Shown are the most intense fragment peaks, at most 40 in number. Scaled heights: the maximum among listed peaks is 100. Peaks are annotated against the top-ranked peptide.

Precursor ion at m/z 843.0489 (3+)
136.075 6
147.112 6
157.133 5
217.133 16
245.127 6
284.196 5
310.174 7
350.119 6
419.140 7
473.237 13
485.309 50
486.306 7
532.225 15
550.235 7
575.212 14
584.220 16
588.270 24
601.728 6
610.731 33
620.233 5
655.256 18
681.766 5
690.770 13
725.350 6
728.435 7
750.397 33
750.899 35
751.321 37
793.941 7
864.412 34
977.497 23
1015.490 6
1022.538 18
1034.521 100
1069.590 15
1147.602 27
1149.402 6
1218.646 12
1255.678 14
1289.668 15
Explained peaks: 136.075 (immonium Y) | 147.112 (y1) | 284.196 (internal LGL) | 310.174 (y2) | 350.119 (b3) | 419.140 (b4-H2O) | 473.237 (y3) | 532.225 (b5-H2O) | 550.235 (b5) | 588.270 (y4) | 751.321 (y5) | 864.412 (y6) | 977.497 (y7) | 1034.521 (y8) | 1147.602 (y9) | 1149.402 (b11-H2O) | 1218.646 (y10) | 1289.668 (y11)
Assignment: AMM(ox)SINGDEDSAAALGLLYDYYK - 60%; alternatively AM(ox)MSINGDEDSAAALGLLYDYYK - 40%
The site of the modification is ambiguous.

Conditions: In terms of species, the sample is from Homo sapiens. Digestion enzyme: trypsin. How were the ions fragmented? By HCD.